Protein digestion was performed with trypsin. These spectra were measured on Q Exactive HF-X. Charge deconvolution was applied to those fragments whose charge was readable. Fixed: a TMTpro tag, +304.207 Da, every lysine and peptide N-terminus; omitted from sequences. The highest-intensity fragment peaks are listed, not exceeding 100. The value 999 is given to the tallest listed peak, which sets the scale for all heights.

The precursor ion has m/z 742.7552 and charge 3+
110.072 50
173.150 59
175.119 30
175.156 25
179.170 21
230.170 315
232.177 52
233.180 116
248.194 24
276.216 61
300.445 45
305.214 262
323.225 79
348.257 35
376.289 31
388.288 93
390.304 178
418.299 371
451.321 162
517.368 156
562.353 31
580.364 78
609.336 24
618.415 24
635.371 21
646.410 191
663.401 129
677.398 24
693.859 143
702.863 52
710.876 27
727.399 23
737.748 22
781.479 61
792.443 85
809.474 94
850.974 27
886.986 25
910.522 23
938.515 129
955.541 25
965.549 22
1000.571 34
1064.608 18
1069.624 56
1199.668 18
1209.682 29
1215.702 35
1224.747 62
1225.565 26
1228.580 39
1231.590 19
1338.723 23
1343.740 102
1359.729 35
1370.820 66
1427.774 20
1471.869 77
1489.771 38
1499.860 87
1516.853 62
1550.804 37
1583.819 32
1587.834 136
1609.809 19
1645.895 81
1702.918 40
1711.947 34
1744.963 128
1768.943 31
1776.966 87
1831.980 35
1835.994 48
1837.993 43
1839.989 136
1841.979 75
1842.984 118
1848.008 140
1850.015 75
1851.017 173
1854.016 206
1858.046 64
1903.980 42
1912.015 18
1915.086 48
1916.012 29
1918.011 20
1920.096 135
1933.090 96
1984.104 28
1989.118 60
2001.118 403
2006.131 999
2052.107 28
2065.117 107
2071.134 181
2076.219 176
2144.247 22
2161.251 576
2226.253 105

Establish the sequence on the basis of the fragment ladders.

The precursor ion at m/z 742.7552 carries charge 3+, so its neutral mass is 2225.244 Da.

y series read C-terminus first; origin at water plus a proton (19.018):
y1 451.321: +432.303 = K(+304.21)
y2 580.364: +129.043 = E
y3 727.399: +147.035 = M(+15.99)
From the end of the y ladder to the whole peptide (MH+): 1498.85 = an open gap

The b ladder begins at 1.007 (a proton) and is read from the N-terminus:
b1 418.299: +417.292 = L/I with the terminal +304.21
b2 517.368: +99.069 = V
b3 646.410: +129.042 = E
b4 809.474: +163.064 = Y
b5 938.515: +129.041 = E
b6 1370.820: +432.305 = K(+304.21)
b7 1499.860: +129.040 = E
Difference between MH+ less water and the last b ion: 708.38 = an open gap

The match is the peptide IVEYEKEM(ox)EK. Its calculated mass is 2225.244 Da. These steps cannot tell L from I.

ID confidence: confident, 99%
Peak assignments: 305.21 whole tag, 390.30 a1, 418.30 b1, 451.32 y1, 517.37 b2, 562.35 y2-H2O, 580.36 y2, 618.42 a3, 646.41 b3, 663.40 y3-CH4SO, 677.40 b6-NH3++, 727.40 y3, 781.48 a4, 792.44 y4-CH4SO, 809.47 b4, 910.52 a5, 938.52 b5, 1224.75 y5-CH4SO, 1370.82 b6, 1471.87 a7, 1499.86 b7, 1516.85 y7-CH4SO, 1645.90 y8-CH4SO, 1711.95 b9-CH4SO, 1744.96 y9-CH4SO, 2226.25 precursor